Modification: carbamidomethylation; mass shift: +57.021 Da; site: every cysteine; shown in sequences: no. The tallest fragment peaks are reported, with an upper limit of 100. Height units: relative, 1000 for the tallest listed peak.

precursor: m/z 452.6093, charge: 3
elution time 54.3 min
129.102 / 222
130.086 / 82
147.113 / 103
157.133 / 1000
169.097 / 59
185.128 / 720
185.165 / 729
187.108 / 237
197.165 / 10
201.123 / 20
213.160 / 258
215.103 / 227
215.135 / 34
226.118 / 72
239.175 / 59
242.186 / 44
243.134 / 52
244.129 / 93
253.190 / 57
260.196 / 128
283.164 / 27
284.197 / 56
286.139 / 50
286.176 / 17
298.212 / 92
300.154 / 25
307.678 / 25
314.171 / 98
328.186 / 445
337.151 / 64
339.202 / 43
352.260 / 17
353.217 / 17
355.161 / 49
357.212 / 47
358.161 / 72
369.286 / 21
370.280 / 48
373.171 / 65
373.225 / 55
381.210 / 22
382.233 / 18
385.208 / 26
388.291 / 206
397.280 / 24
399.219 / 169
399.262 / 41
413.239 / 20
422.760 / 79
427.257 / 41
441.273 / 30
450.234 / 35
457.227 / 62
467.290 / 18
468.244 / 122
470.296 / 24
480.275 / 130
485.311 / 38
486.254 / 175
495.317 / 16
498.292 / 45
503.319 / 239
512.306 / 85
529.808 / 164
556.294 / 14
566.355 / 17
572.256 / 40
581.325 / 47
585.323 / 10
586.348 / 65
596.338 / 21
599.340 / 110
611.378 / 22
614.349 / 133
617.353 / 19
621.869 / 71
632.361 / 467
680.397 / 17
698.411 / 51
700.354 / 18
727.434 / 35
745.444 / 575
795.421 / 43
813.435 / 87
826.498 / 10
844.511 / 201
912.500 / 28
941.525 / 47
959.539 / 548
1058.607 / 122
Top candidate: LALVDVLEDKLK
Chance of being right: 50%
Next best: LALVDVIEDKLK (prob. 50%)
Measured neutral mass: 1354.806 Da
Peaks accounted for, taking the likeliest candidate:
129.102	y1-H2O
130.086	y1-NH3
147.113	y1
157.133	a2
185.128	b2
185.165	internal LV-CO
187.108	internal VD-CO
213.160	internal LV
215.103	internal VD
242.186	y2-H2O
243.134	internal LE
244.129	internal DK
260.196	y2
284.197	internal ALV
298.212	b3
307.678	y5-H2O^2+
314.171	internal VDV
328.186	internal LVD
355.161	internal EDK-H2O
357.212	internal DKL
358.161	internal LED
369.286	a4
370.280	y3-H2O
373.171	internal EDK
373.225	y6^2+
388.291	y3
397.280	b4
422.760	y7^2+
427.257	internal LVDV
457.227	internal DVLE
480.275	y8^2+
485.311	y4-H2O
486.254	internal LEDK
503.319	y4
512.306	b5
529.808	y9^2+
586.348	y10^2+
611.378	b6
614.349	y5-H2O
621.869	y11^2+
632.361	y5
727.434	y6-H2O
745.444	y6
826.498	y7-H2O
844.511	y7
941.525	y8-H2O
959.539	y8
1058.607	y9

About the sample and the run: The biological source of the sample is Homo sapiens. Fragmentation | HCD.